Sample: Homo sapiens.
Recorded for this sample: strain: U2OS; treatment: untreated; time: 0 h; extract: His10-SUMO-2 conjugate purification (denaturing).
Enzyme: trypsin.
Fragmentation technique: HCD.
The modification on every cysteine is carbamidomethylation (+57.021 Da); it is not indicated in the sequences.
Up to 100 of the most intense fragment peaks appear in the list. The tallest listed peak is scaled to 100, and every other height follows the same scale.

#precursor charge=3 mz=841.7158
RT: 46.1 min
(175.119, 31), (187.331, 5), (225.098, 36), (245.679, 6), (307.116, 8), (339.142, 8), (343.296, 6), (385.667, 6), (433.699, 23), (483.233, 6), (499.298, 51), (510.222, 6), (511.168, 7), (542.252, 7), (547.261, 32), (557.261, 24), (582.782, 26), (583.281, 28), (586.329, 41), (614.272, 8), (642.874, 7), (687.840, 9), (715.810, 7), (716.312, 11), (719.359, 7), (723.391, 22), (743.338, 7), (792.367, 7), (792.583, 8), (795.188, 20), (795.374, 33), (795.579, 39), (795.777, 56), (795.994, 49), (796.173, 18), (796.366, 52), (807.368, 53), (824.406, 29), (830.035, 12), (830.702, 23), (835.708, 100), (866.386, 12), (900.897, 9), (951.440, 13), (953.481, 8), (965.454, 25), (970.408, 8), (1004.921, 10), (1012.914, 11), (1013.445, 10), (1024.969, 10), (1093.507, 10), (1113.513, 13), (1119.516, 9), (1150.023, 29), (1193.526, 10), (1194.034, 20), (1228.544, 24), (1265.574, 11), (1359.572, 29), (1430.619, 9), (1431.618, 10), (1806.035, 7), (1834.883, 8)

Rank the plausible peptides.
HSGGHFTAAVQAMDCETHSPQVR - confident

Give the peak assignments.
175.119 (y1); 225.098 (b2); 339.142 (b4); 433.699 (b9(2+)); 483.233 (b10(2+)); 499.298 (y4); 547.261 (b11(2+)); 557.261 (y9(2+)); 582.782 (b12(2+)); 583.281 (b12(2+) M+1); 586.329 (y5); 715.810 (y12(2+)); 716.312 (y12(2+) M+1); 723.391 (y6); 835.708 (precursor-H2O(3+)); 866.386 (b9); 953.481 (y8); 965.454 (b10); 1012.914 (b19(2+)); 1093.507 (b11); 1113.513 (y9); 1150.023 (y21(2+)); 1193.526 (y22(2+)); 1194.034 (y22(2+) M+1); 1228.544 (y10); 1359.572 (y11); 1430.619 (y12); 1431.618 (y12 M+1)

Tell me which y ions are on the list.
y1, y4, y5, y6, y8, y9, y10, y11, y12, y21 and y22.

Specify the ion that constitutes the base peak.
The ion precursor-H2O(3+) accounts for m/z 835.708: the whole peptide after loss of water.